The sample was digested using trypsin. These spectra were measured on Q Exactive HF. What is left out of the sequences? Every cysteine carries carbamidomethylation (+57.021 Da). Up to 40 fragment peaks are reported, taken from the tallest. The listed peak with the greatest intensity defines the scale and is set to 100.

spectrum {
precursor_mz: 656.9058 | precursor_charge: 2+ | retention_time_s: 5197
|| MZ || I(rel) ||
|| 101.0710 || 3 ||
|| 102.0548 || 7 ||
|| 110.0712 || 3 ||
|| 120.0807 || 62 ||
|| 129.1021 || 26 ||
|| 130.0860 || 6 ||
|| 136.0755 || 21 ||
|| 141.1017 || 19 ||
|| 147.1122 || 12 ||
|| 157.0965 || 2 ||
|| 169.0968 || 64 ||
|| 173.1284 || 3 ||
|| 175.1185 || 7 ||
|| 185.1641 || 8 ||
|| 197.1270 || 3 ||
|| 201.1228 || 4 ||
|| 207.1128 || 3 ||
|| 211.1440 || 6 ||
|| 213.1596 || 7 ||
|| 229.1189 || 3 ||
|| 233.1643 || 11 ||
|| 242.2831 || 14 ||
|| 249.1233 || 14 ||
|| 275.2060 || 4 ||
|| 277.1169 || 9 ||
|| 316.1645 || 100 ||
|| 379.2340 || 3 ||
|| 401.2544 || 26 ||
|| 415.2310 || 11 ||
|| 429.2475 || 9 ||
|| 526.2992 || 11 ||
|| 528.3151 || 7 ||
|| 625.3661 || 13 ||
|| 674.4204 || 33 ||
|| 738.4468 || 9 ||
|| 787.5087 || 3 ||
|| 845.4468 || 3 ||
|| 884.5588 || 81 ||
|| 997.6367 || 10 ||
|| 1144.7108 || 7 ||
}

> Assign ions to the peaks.
120.0807 is Imm-F; 129.1021 is y1-H2O; 130.0860 is y1-NH3; 141.1017 is a2; 147.1122 is y1; 169.0968 is b2; 185.1641 is int(VL-CO); 211.1440 is int(IP); 213.1596 is int(VL); 316.1645 is b3; 379.2340 is int(PLPA); 401.2544 is a4; 415.2310 is int(PAFV); 429.2475 is b4; 526.2992 is b5; 528.3151 is int(PAFVL); 625.3661 is int(PLPAFV); 674.4204 is y6; 787.5087 is y7; 884.5588 is y8; 997.6367 is y9; 1144.7108 is y10

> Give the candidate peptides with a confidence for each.
PAFIPLPAFVLK
Confidence in the match: 0.99

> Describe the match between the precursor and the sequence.
Error +1.2 ppm vs. calculated m/z 656.9050.